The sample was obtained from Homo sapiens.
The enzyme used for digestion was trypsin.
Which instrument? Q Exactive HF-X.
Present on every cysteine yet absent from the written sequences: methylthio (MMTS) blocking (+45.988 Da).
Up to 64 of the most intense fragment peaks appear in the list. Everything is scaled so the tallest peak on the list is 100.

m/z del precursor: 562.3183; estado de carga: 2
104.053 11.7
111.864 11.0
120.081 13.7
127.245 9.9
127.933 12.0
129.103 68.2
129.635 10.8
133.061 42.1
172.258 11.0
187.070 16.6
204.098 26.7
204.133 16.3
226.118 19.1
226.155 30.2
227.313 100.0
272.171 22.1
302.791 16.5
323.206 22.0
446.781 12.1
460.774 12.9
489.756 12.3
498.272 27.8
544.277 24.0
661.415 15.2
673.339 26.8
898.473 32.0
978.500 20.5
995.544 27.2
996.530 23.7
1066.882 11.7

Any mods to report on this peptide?
No modifications to list.

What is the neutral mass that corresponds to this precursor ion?
1122.622 Da, from (m/z − 1.00728) × 2.

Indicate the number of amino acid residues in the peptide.
It contains 10 residues.

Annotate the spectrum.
{"y1 +N": 133.06, "y2 +A": 204.10, "y6": 673.34, "y8 +PK": 898.47, "y9 +P": 995.54, "y9++": 498.27, "b2 +KP": 226.16, "b3 +P": 323.21, "b8++": 460.77, "y2-NH3": 187.07, "y9-NH3": 978.50, "y9-NH3++": 489.76, "int(PQ)": 226.12, "Imm-M": 104.05}

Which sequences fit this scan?
KPPKPQLMAN
Confidence: very strong

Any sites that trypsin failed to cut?
Missed cleavages: none.